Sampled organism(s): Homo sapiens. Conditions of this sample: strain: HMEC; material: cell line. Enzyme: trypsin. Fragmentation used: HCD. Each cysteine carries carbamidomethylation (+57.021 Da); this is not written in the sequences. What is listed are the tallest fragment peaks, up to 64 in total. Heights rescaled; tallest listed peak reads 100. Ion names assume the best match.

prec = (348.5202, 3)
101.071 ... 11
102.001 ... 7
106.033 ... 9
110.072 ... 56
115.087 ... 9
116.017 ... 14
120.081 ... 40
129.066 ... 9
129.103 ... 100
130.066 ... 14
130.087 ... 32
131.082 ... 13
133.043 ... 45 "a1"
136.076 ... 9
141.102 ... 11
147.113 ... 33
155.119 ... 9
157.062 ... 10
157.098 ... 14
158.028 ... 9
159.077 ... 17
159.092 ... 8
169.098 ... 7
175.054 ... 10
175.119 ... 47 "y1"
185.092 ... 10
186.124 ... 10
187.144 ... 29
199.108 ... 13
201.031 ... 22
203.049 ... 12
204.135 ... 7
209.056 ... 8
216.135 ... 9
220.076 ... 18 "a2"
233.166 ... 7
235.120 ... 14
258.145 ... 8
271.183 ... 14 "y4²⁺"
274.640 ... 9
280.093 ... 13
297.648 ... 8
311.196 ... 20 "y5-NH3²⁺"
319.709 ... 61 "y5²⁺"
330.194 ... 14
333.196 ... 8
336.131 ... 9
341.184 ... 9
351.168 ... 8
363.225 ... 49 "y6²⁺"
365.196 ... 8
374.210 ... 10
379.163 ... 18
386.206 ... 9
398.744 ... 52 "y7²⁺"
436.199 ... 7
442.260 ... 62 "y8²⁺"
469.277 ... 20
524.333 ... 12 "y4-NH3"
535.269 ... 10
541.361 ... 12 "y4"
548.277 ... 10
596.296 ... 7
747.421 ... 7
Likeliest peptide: CSASPPLRR 0.99
Modifications: only the fixed ones
Elemental formula: C42H74N16O13S
Calculated monoisotopic mass: 1042.5342 Da
Intensity explained: 33%
Bonds covered: 6 of 8
From protein: Proliferation marker protein Ki-67 (MKI67, P46013)
Protein positions: 824-832
Order not shown by the fragments: P6-R8